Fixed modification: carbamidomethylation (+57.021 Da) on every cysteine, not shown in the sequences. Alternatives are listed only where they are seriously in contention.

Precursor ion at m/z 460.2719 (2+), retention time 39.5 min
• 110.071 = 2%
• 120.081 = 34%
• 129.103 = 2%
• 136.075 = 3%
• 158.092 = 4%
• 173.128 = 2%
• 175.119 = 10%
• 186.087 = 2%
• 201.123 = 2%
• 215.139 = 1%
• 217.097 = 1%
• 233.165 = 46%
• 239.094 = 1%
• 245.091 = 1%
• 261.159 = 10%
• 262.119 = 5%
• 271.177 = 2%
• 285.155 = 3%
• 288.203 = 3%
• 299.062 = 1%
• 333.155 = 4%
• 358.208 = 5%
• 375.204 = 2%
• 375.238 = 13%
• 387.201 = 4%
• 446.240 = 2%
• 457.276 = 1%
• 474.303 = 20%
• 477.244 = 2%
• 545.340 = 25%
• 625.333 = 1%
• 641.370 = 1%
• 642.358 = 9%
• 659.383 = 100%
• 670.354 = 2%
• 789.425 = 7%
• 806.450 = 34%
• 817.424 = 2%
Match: IFNAVSLR, 0.99
Theoretical neutral mass: 918.5287 Da
Bond coverage: 7 of 7
Organism: Homo sapiens
Neutral mass: 918.529 Da
Stretches of unproven order: none
Ions assigned:
y(6): 659.38
a(2): 233.17
y(7): 806.45
F immonium: 120.08
y(5): 545.34
y(4): 474.30
y(3): 375.24
y(1): 175.12
b(2): 261.16
y(6)-NH3: 642.36
y(7)-NH3: 789.43
int(FN): 262.12
y(3)-NH3: 358.21
y(1)-NH3: 158.09
int(FNA): 333.16
y(2): 288.20
int(NAV): 285.16
int(NA): 186.09
b(3): 375.20
y(2)-NH3: 271.18
int(SL): 201.12
b(4): 446.24
int(SL-CO): 173.13
y(6)-H2O: 641.37
y(4)-NH3: 457.28

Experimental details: The sample was prepared from Homo sapiens. Fragmentation method: HCD.